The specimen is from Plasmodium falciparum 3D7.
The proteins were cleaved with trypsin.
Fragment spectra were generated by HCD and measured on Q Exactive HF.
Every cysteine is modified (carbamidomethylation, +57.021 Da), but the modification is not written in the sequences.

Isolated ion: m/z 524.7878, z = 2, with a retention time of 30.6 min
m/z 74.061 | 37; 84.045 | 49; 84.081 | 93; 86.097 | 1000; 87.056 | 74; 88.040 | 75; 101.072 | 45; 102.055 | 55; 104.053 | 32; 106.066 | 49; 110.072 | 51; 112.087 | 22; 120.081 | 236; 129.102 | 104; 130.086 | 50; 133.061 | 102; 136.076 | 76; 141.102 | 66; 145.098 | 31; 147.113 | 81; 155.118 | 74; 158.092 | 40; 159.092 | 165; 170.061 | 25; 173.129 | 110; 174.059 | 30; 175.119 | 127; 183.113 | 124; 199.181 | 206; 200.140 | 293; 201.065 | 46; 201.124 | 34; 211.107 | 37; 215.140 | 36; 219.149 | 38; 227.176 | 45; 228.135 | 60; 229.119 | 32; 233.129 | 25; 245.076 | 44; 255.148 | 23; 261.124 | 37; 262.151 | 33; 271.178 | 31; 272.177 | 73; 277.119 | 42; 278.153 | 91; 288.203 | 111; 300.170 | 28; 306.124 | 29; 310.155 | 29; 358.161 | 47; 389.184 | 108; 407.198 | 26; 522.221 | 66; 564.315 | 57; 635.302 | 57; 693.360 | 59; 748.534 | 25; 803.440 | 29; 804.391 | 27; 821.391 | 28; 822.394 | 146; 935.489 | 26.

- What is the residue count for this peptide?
  Residue count: 8.

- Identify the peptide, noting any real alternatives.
  LLEEFEIR, high

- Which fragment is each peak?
  84.05 -> imm. E-H2O | 86.10 -> imm. L/I | 102.06 -> imm. E | 112.09 -> imm. R-NH3 | 120.08 -> imm. F | 158.09 -> y(1)-NH3 | 175.12 -> y(1) | 199.18 -> a(2) | 227.18 -> b(2) | 271.18 -> y(2)-NH3 | 277.12 -> int. EF | 288.20 -> y(2) | 564.32 -> y(4) | 693.36 -> y(5) | 804.39 -> y(6)-H2O | 822.39 -> y(6) | 935.49 -> y(7)